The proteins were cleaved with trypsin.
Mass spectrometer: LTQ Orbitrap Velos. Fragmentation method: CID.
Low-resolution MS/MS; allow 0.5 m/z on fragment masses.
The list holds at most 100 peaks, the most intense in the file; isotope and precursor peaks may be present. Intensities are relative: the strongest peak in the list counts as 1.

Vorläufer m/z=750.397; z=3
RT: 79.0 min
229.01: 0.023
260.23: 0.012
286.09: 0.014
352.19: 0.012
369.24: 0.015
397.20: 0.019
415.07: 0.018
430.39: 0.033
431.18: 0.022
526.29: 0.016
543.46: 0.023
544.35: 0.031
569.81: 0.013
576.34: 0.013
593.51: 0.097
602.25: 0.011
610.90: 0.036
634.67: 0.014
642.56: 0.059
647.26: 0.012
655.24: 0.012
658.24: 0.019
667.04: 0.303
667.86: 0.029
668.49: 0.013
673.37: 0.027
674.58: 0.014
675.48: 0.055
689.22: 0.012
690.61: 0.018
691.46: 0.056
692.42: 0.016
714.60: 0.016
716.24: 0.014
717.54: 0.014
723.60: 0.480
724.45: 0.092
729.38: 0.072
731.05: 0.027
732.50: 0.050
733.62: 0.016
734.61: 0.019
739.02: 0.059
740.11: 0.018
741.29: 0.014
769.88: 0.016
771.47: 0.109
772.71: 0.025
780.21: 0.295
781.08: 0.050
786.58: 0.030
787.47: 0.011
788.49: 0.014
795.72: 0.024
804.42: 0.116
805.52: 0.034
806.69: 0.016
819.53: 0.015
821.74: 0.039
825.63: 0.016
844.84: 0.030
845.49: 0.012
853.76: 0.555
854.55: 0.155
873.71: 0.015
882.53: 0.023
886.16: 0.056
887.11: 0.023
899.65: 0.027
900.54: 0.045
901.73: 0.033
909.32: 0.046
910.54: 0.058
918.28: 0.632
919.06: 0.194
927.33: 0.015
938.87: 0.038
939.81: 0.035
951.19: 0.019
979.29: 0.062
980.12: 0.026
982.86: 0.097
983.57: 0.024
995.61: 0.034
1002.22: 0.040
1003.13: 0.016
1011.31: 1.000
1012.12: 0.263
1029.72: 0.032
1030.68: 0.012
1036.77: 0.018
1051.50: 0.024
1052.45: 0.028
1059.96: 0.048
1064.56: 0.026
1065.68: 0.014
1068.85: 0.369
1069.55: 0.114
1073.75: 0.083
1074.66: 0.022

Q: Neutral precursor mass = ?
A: 2248.169 Da, found by subtracting 1.00728 from the m/z and multiplying the difference by 3.

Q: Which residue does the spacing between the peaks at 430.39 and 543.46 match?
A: A residue mass of 113.08, that of leucine or isoleucine (L/I), matches the observed gap of 113.07.

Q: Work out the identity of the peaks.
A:
  430.39 y4
  543.46 y5
  642.56 y6
  771.47 y7
  900.54 y8
  1029.72 y9
  593.51 y10++
  667.04 y11++
  723.60 y12++
  780.21 y13++
  853.76 y14++
  918.28 y15++
  982.86 y16++
  1011.31 y17++
  1068.85 y18++
  544.35 b5
  691.46 b6
  1064.56 b9
  610.90 b10++
  675.48 b11++
  910.54 b15++
  995.61 b17++
  673.37 b6-H2O
  804.42 b7 or b13++
  692.42 b6 iso1
  901.73 y8 iso1
  1030.68 y9 iso1
  1065.68 b9 iso1

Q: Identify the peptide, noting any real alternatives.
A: LDGEEFLIM[+15.9949]REEEVLGILK
Match confidence: very strong

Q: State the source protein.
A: Co-chaperonin GroES (groES, A0A7W8E5M4, Granulicella aggregans), residues 80 to 98.